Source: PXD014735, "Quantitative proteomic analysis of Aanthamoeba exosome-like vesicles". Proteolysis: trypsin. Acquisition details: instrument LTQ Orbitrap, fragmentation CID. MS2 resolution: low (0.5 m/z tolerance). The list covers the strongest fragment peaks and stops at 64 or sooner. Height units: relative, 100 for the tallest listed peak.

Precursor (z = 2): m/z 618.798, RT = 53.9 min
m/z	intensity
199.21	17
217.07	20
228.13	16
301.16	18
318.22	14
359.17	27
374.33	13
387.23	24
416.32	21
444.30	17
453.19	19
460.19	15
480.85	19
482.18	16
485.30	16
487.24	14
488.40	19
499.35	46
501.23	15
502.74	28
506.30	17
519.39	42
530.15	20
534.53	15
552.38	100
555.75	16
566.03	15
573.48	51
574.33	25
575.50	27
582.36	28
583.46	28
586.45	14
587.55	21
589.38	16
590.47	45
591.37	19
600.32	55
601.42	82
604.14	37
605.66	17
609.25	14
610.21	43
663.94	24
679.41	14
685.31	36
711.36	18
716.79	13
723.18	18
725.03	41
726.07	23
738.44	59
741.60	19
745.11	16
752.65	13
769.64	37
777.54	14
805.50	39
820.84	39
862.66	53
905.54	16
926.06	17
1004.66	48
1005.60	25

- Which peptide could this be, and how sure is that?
  NLAAEWGYVVD 0.98

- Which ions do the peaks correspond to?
  b2 = 228.13; b5 = 499.35; y5 = 552.38; precursor-18^2 = 610.21; b6 = 685.31; y6 = 738.44; b8 = 905.54; b9 = 1004.66; b9 iso1 = 1005.60

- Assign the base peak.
  The peak at m/z 552.38 belongs to y5, i.e. the last 5 residues (GYVVD), charge 1+.

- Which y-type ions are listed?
  y5 and y6.

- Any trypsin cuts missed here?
  None present.